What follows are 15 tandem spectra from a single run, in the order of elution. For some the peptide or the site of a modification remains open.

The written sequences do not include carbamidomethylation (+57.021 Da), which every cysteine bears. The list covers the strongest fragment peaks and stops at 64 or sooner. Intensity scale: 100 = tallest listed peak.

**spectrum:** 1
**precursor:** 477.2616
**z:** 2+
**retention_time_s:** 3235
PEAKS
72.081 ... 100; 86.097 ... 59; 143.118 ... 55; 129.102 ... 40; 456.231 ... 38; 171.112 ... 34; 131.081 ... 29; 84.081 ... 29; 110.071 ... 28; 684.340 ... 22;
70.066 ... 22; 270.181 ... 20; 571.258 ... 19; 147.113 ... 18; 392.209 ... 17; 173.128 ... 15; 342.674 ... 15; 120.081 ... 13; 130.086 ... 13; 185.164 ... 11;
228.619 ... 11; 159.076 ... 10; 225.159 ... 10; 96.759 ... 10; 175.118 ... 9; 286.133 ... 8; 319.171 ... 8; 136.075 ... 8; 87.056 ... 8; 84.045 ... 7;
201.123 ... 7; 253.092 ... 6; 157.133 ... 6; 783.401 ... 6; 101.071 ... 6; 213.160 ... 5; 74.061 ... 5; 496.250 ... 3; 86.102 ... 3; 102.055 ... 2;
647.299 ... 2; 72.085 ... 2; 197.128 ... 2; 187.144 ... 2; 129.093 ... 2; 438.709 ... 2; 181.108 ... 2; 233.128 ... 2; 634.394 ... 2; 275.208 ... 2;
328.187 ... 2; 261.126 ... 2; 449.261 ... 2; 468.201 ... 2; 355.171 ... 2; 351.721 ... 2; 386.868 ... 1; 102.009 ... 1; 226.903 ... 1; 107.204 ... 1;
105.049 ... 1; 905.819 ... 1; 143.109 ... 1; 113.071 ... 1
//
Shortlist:
#1 GLVLDHGSR (99%)
Mods: none | Chemical formula: C40H68N14O13
Fragment assignments:
  72.081 immonium V
  86.097 immonium L/I
  143.118 a2
  456.231 y4
  171.112 b2
  110.071 immonium H
  684.340 y6
  270.181 b3
  571.258 y5
  392.209 y7^2
  342.674 y6^2
  185.164 internal LV-CO
  228.619 y4^2
  175.118 y1
  286.133 y5^2
  319.171 y3
  253.092 internal DH
  213.160 internal LV
  328.187 internal VLD

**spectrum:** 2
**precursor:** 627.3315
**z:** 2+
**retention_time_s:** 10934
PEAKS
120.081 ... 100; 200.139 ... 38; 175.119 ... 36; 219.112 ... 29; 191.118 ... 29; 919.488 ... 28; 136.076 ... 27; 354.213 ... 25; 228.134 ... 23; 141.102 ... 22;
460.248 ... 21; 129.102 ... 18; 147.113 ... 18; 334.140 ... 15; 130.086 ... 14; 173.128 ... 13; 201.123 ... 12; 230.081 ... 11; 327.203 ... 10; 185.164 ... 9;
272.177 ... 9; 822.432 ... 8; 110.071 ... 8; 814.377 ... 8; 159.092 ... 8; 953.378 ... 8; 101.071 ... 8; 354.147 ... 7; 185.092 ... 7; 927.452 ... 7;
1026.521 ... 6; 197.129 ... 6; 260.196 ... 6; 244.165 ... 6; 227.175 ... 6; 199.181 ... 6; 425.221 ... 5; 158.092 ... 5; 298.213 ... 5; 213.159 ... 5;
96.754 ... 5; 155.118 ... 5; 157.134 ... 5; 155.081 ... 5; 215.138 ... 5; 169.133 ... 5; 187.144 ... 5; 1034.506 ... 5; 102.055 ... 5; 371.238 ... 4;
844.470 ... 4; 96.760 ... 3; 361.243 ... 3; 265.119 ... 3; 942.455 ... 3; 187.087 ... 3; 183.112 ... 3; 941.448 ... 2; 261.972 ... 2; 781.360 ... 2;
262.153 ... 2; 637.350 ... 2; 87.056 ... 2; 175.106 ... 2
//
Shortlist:
#1 NIVLSGGSTMFK (90%)
Mods: none | Chemical formula: C55H92N14O17S
Fragment assignments:
  120.081 immonium F
  200.139 a2
  228.134 b2
  129.102 y1-H2O
  147.113 y1
  130.086 y1-NH3
  327.203 b3
  814.377 y8
  927.452 y9
  1026.521 y10
  425.221 y3
  87.056 a1

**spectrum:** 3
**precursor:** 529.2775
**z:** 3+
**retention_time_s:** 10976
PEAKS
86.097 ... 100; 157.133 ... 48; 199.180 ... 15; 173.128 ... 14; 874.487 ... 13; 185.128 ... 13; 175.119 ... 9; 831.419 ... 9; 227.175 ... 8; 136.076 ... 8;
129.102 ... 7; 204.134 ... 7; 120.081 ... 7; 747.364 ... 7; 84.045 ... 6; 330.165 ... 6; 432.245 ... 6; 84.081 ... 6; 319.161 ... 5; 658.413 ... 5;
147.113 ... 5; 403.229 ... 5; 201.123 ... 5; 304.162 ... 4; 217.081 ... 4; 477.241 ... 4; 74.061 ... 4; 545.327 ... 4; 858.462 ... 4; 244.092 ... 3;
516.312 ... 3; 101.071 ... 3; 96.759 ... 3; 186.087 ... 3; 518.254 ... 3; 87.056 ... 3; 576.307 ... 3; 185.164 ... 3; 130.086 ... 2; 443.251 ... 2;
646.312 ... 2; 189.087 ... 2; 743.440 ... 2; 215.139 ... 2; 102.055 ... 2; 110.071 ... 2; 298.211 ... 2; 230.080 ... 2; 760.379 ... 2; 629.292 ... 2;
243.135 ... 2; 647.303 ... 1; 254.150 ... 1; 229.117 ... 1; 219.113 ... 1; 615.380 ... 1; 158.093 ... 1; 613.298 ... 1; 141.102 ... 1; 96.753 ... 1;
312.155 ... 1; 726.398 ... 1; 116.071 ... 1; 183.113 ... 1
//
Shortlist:
#1 IANADQLLTQDVER (99%)
Mods: none | Chemical formula: C66H112N20O25
Fragment assignments:
  86.097 immonium L/I
  157.133 a2
  199.180 internal LL-CO
  185.128 b2
  175.119 y1
  227.175 internal LL
  747.364 y6
  84.045 immonium E-H2O
  403.229 y3
  201.123 internal VE-CO
  304.162 y2
  74.061 immonium T
  244.092 internal DQ
  101.071 immonium Q
  186.087 internal AN
  518.254 y4
  87.056 immonium N
  646.312 y5
  215.139 internal LT
  102.055 immonium E
  629.292 y5-NH3
  229.117 internal VE
  158.093 y1-NH3
  613.298 b6
Probable co-eluting peptide: AISELILDGK (2+), giving y1 147.113, y2 204.134, y3 319.161, y4 432.245, y5 545.327, y6 658.413, y8 874.487

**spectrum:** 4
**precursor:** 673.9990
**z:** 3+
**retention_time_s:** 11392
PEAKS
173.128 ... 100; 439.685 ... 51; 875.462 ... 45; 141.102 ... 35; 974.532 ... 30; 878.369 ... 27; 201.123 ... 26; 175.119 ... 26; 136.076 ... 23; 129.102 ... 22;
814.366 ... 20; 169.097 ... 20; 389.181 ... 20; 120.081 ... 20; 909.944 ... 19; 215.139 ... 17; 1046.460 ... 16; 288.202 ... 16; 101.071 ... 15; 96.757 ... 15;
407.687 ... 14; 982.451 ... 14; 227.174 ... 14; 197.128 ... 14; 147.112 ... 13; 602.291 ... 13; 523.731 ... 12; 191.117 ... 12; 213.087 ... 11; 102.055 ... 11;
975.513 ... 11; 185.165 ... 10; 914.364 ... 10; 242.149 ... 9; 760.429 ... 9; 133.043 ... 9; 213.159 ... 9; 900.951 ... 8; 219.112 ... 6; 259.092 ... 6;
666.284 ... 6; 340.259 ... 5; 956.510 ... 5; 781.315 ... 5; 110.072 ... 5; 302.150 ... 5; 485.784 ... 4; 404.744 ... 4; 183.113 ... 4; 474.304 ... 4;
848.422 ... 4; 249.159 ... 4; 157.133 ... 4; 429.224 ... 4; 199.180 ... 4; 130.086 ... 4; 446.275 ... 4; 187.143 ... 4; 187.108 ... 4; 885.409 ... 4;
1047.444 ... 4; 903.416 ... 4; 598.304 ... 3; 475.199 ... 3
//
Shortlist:
#1 KGFLGTGVDVPAPDM[+15.9949]GTGER (90%)
Mods: oxidation on M15 | Chemical formula: C86H138N24O30S
Fragment assignments:
  439.685 y8^2
  875.462 b9
  974.532 b10
  878.369 y8
  175.119 y1
  814.366 y8-CH4SO
  169.097 b2-NH3
  120.081 immonium F
  1046.460 y10
  407.687 y8-CH4SO^2
  982.451 y10-CH4SO
  602.291 y6-CH4SO
  523.731 y10^2
  102.055 immonium E
  760.429 b8
  666.284 y6
  956.510 b10-H2O
  781.315 y7
  429.224 b9-H2O^2
  446.275 b4
  885.409 y9-CH4SO
  475.199 y9^2

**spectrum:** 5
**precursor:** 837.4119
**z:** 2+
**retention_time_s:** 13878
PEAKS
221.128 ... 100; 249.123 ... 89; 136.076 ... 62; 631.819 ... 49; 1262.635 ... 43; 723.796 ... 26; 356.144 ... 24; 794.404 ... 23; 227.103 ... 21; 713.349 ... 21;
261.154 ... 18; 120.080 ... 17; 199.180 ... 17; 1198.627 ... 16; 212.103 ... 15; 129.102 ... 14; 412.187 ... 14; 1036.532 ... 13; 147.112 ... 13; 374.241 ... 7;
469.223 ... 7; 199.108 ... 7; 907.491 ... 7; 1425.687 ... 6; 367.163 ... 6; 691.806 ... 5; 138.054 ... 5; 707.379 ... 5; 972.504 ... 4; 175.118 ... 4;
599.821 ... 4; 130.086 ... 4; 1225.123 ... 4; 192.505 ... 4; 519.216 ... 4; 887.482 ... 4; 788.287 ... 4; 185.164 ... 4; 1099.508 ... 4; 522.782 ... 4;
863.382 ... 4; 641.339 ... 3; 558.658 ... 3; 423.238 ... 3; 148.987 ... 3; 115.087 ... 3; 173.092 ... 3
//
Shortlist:
#1 TFYPEEISSM[+15.9949]VLNK (99%)
Mods: oxidation on M10 | Chemical formula: C75H116N16O25S
Fragment assignments:
  221.128 a2
  249.123 b2
  136.076 immonium Y
  631.819 y11^2
  1262.635 y11
  356.144 internal PEE
  794.404 y7
  227.103 internal PE
  713.349 y12^2
  261.154 y2
  120.080 immonium F
  1198.627 y11-CH4SO
  129.102 y1-H2O
  412.187 b3
  1036.532 y9
  147.112 y1
  374.241 y3
  199.108 internal PE-CO
  907.491 y8
  1425.687 y12
  707.379 y6
  599.821 y11-CH4SO^2
  130.086 y1-NH3

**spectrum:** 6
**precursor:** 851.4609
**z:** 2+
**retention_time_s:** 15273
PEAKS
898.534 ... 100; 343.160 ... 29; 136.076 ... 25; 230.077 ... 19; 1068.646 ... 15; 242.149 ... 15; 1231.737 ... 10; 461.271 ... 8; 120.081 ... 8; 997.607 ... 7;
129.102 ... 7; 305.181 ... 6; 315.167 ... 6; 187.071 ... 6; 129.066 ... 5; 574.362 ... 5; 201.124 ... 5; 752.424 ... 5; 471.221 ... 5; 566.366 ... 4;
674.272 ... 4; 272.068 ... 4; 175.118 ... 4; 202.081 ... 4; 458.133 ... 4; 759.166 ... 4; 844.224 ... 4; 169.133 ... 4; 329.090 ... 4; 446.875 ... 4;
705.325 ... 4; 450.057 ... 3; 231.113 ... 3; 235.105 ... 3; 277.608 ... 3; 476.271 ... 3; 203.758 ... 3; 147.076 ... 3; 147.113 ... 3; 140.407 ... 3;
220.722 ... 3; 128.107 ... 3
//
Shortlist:
#1 NDLQYAVPGGLIGVGTK (99%)
Mods: none | Chemical formula: C76H124N20O24
Fragment assignments:
  898.534 y10
  343.160 b3
  136.076 immonium Y
  230.077 b2
  1068.646 y12
  242.149 internal LQ
  461.271 y5
  997.607 y11
  129.102 y1-H2O
  305.181 y3
  315.167 a3
  574.362 y6
  471.221 b4
  202.081 a2
  705.325 b6
  235.105 internal YA
  147.113 y1

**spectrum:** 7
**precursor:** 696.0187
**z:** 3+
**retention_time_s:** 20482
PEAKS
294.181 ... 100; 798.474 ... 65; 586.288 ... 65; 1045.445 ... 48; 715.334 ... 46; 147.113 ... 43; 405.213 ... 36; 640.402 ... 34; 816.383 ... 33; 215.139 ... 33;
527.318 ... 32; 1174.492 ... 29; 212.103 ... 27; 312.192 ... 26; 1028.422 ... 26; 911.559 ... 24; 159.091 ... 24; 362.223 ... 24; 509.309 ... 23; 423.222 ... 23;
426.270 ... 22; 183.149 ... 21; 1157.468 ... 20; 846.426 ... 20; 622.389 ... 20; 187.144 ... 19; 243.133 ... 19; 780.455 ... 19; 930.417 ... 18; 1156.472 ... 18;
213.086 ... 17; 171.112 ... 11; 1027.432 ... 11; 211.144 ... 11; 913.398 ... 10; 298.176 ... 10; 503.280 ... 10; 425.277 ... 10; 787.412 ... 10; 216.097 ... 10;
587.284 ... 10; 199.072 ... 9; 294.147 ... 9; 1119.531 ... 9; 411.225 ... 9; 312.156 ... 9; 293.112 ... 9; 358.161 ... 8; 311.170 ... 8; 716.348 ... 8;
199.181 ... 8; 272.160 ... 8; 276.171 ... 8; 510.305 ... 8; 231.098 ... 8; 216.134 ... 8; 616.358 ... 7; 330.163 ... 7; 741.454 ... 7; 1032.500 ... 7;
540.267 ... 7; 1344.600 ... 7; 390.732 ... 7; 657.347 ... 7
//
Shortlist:
#1 ETVVEVPNVSWDDIGGLEK (90%)
Mods: none | Chemical formula: C92H144N22O33
Fragment assignments:
  147.113 y1
  159.091 immonium W
  846.426 y8
  213.086 b2-H2O
  503.280 y5
  1119.531 y10
  411.225 b4-H2O
  312.156 b3-H2O
  231.098 b2
  616.358 y6
  330.163 b3
  1032.500 y9
  540.267 b5-H2O
  657.347 b6
Probable co-eluting peptide: KSPITITGLEDNTEYEFK (3+), giving b2 216.134, y2 294.181, y3 423.222, b4 426.270, b5 527.318, y4 586.288, b6 640.402, y5 715.334, b7 741.454, b8 798.474, b9 911.559, y7 930.417, y8 1045.445, y9 1174.492, y11 1344.600

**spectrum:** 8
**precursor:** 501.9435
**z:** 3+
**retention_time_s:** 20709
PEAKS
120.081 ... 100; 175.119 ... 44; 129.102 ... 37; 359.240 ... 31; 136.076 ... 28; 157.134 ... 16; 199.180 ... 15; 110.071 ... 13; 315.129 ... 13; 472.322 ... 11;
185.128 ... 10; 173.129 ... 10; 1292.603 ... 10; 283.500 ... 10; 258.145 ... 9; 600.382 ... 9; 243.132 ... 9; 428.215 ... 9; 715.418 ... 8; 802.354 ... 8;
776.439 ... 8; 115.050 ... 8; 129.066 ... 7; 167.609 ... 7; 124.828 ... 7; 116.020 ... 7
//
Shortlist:
#1 AGGEILTFDQLALR (99%)
Mods: none | Chemical formula: C67H110N18O21
Fragment assignments:
  120.081 immonium F
  175.119 y1
  359.240 y3
  157.134 internal LA-CO
  315.129 b4
  472.322 y4
  185.128 internal LA
  600.382 y5
  243.132 internal EI
  428.215 b5
  715.418 y6
  115.050 internal GG
  129.066 b2

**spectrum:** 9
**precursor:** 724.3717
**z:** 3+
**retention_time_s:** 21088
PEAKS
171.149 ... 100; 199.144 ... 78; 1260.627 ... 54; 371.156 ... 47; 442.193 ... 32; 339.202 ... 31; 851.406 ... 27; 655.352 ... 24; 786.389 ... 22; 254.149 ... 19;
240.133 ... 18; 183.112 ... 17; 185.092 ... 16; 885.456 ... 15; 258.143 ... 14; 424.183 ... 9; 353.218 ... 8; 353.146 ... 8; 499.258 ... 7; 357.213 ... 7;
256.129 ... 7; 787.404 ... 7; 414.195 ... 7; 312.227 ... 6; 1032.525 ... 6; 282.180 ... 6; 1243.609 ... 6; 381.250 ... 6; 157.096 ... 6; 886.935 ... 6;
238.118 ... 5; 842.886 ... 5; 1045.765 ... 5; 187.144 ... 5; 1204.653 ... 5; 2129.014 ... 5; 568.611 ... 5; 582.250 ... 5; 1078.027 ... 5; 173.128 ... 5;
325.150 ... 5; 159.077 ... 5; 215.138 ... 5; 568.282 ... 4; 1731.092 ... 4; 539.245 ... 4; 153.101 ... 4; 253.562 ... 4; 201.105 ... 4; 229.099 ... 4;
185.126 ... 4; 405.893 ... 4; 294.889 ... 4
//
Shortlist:
#1 VVISAPSADAPMFVMGVNHTK (99%)
Mods: none | Chemical formula: C96H155N25O28S2
Fragment assignments:
  171.149 a2
  199.144 b2
  1260.627 y11
  371.156 internal PSAD
  442.193 internal PSADA
  851.406 y16^2
  655.352 y6
  786.389 y7
  185.092 internal PS
  885.456 y8
  499.258 y4
  256.129 internal SAP
  312.227 b3
  1032.525 y9
  1243.609 y11-NH3
  381.250 b4-H2O
  157.096 internal GV
  886.935 y17^2
  238.118 internal SAP-H2O
  842.886 y16-NH3^2
  159.077 internal SA
  539.245 internal PSADAP
  201.105 internal PM-CO
  229.099 internal PM

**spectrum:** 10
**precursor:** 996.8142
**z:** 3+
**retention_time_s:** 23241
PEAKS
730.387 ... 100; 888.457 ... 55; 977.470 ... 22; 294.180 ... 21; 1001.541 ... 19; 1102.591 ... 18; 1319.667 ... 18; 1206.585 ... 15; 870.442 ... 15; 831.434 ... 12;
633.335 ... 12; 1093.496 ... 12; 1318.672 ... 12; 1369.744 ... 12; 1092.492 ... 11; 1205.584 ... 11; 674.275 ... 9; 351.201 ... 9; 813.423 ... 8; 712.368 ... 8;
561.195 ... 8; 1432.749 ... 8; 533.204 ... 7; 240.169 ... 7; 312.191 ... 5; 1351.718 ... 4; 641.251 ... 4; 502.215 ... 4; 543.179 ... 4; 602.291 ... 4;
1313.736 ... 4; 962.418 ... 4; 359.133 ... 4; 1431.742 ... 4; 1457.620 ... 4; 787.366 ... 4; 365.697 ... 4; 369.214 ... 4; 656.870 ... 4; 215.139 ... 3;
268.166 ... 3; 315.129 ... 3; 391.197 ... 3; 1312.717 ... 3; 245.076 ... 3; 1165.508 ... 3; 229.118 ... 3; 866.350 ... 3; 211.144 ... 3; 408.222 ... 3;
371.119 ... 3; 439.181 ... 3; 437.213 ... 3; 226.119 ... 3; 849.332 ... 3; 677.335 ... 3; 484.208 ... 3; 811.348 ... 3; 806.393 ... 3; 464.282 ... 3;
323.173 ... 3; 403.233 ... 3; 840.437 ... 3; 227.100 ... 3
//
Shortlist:
#1 GDESLSNYLDAQYYGPITIGTPPQNFK (99%)
Mods: none | Chemical formula: C135H198N32O45
Fragment assignments:
  730.387 y6
  888.457 y8
  294.180 y2
  1001.541 y9
  1102.591 y10
  870.442 y8-H2O
  831.434 y7
  633.335 y5
  1369.744 y13
  813.423 y7-H2O
  312.191 internal PIT
  502.215 b5
  962.418 b9-NH3
  365.697 y6^2
  369.214 internal GPIT
  656.870 y12^2
  215.139 internal IT
  268.166 internal GPI
  315.129 internal DAQ
  391.197 y3-NH3
  1312.717 y12
  245.076 internal DE
  1165.508 b11
  229.118 internal LD
  866.350 b8
  211.144 internal PI
  408.222 y3
  371.119 b4-H2O
  437.213 internal PPQN
  226.119 internal PQ
  849.332 b8-NH3
  484.208 b5-H2O
  323.173 internal PPQ

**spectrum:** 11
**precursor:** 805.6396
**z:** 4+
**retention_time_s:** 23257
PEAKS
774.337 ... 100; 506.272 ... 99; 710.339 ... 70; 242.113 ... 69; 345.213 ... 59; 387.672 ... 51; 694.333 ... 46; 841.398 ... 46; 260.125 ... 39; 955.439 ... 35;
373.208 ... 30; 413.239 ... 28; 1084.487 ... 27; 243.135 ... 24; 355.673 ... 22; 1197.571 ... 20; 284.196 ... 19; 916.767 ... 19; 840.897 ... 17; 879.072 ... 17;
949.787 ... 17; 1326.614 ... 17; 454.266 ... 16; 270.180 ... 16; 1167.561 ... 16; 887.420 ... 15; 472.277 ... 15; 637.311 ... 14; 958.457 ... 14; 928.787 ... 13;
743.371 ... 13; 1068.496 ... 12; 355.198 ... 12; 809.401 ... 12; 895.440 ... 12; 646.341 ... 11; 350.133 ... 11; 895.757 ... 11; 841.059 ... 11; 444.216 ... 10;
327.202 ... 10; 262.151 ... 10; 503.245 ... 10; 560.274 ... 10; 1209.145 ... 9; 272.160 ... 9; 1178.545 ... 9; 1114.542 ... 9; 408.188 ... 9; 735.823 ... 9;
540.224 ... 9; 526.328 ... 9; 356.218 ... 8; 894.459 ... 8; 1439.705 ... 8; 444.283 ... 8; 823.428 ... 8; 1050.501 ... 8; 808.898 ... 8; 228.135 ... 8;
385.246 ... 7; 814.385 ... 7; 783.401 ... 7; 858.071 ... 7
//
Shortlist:
#1 TTGIVLDSGDGVSHTVPIYEGYALPHAM[+15.9949]M[+15.9949]R (90%)
Mods: oxidation on M28 and oxidation on M29 | Chemical formula: C140H219N37O46S2
Fragment assignments:
  774.337 y6
  710.339 y6-CH4SO
  242.113 b3-H2O
  345.213 a4
  387.672 y6^2
  260.125 b3
  373.208 b4
  355.673 y6-CH4SO^2
  916.767 y25^3
  840.897 y14^2
  879.072 y24^3
  949.787 y26^3
  454.266 b5-H2O
  270.180 internal GIV
  887.420 y7
  472.277 b5
  958.457 y8
  355.198 b4-H2O
  809.401 y14-CH4SO^2 iso1
  350.133 internal YEG
  444.216 y7^2
  560.274 internal PIYEG
  272.160 internal TGI
  1178.545 y10
  1114.542 y10-CH4SO
  735.823 y12^2
  540.224 y4
  894.459 y8-CH4SO
  444.283 a5
  823.428 y7-CH4SO
  808.898 y14-CH4SO^2
Probable co-eluting peptide: AVIELENFGMPFSR (2+), giving y2 262.151, b3 284.196, b4 413.239, y4 506.272, y5 637.311, y6 694.333, y7 841.398, y8 955.439, y9 1084.487, y10 1197.571, y11 1326.614, y12 1439.705

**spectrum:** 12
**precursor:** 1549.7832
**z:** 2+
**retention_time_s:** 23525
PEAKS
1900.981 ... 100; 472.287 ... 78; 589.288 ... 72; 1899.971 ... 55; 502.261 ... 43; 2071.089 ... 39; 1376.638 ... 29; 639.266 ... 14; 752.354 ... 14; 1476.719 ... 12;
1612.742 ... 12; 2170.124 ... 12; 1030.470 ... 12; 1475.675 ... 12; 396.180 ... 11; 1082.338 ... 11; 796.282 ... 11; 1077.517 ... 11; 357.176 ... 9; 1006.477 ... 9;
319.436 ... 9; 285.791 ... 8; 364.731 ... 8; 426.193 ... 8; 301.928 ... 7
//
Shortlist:
#1 AVDQCLNEVGLPTLIVNNAAGNFVSPTER (60%)
Fragment assignments:
  1900.981 y18 iso1
  589.288 y5
  1899.971 y18
  502.261 y4
  1376.638 y13
  396.180 b4-H2O
  1077.517 y10
  1006.477 y9

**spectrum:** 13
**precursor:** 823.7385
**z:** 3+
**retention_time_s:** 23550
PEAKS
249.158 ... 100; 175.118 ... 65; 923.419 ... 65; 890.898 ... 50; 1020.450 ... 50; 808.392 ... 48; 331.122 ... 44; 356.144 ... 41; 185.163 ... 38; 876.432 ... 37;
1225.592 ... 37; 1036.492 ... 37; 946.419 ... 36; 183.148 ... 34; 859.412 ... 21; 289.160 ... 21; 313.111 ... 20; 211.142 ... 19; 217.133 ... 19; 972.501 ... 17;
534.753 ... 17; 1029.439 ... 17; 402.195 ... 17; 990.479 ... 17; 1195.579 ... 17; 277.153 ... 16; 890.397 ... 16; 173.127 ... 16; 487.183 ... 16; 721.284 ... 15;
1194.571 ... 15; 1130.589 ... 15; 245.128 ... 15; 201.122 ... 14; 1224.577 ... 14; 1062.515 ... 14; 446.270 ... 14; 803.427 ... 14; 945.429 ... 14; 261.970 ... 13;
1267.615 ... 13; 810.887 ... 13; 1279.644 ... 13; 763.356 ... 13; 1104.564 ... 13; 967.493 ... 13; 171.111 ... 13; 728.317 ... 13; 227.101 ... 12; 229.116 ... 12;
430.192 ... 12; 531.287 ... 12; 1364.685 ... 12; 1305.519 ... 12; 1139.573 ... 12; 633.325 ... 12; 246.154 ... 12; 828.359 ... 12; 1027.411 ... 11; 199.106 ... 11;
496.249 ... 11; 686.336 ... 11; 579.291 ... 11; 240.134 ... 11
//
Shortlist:
#1 IYPEEMIQTGISAIDTM[+15.9949]NSIAR (90%)
Mods: oxidation on M17 | Chemical formula: C105H173N27O37S2
Fragment assignments:
  249.158 a2
  175.118 y1
  923.419 y8
  808.392 y7
  356.144 internal PEE
  1036.492 y9
  972.501 y9-CH4SO
  1195.579 y11 iso1
  277.153 b2
  487.183 internal PEEM
  1194.571 y11
  446.270 y4
  1364.685 y13
  246.154 y2

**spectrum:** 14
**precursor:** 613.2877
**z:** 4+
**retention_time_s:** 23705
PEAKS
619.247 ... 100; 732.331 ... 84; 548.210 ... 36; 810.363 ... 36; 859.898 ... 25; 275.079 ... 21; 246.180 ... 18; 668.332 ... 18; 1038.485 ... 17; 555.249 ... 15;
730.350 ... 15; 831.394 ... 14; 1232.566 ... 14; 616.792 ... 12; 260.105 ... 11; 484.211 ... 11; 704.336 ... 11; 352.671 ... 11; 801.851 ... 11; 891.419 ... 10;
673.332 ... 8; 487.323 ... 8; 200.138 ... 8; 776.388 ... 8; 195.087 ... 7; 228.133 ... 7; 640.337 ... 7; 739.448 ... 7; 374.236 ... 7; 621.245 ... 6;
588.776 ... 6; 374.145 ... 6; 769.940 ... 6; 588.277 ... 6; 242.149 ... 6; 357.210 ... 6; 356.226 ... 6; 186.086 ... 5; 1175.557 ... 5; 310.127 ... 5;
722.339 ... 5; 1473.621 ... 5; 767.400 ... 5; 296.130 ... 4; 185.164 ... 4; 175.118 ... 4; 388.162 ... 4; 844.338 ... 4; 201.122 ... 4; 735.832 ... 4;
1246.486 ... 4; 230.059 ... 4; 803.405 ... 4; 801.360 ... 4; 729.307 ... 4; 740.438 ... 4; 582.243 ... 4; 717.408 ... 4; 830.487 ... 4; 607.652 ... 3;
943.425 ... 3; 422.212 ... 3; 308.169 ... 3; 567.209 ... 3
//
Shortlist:
#1 M[+15.9949]REDAIVCNIGHFDCELQVK (99%)
Mods: oxidation on M1 | Chemical formula: C102H164N30O34S3
Fragment assignments:
  619.247 b5
  732.331 b6
  548.210 b4
  810.363 y13^2
  859.898 y14^2
  275.079 internal CN
  246.180 y2
  668.332 b6-CH4SO
  1038.485 y8
  555.249 b5-CH4SO
  730.350 y12^2
  831.394 b7
  1232.566 y10
  616.792 y10^2
  260.105 internal VC
  484.211 b4-CH4SO
  704.336 a6
  801.851 y13-NH3^2
  891.419 y7
  673.332 y11^2
  487.323 y4
  200.138 internal NI-CO
  776.388 y6
  195.087 internal GH
  228.133 internal NI
  374.236 y3
  588.776 y9^2 iso1
  374.145 internal VCN
  588.277 y9^2
  242.149 internal LQ
  357.210 y3-NH3
  356.226 y3-H2O
  310.127 b5^2
  767.400 b7-CH4SO
  388.162 internal CNI
  803.405 a7
  801.360 y13-H2O^2
  422.212 internal NIGH
  308.169 internal IGH

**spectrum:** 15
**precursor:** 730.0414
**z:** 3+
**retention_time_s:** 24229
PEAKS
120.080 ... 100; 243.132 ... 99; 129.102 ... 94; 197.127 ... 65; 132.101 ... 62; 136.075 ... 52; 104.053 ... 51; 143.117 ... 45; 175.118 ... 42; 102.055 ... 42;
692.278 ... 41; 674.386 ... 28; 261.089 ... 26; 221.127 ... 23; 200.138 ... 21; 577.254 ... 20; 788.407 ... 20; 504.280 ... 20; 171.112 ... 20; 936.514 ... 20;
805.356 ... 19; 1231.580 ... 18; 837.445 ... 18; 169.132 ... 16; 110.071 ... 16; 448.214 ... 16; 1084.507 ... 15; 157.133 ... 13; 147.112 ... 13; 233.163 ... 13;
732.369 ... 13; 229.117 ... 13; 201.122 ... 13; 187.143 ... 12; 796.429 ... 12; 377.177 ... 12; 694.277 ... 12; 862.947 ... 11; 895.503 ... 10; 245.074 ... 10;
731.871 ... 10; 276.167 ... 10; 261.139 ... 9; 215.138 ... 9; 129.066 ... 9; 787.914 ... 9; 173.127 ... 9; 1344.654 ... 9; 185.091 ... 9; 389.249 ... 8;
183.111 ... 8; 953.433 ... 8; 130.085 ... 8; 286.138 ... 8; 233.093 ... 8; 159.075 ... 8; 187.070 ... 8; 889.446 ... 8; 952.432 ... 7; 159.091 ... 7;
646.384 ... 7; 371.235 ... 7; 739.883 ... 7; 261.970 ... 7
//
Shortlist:
#1 GILSGTSDLLFSYDESEVKK (90%)
Mods: none | Chemical formula: C97H154N22O35
Fragment assignments:
  120.080 immonium F
  129.102 y1-H2O
  136.075 immonium Y
  143.117 a2
  102.055 immonium E
  171.112 b2
  1231.580 y10
  1084.507 y9
  147.112 y1
  1344.654 y11
  130.085 y1-NH3

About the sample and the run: Origin (species): Trichoplax sp. H2. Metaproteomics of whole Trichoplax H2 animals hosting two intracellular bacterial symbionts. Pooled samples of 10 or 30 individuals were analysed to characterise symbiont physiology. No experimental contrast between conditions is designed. FASP digestion of pooled Trichoplax (10 or 30 animals), 0.8-3 ug peptide, nanoLC 75 cm C18 column with 460 min gradient, Q Exactive Plus. Sample conditions: material: whole animals. Proteins were digested with trypsin. Peptides were fragmented with HCD.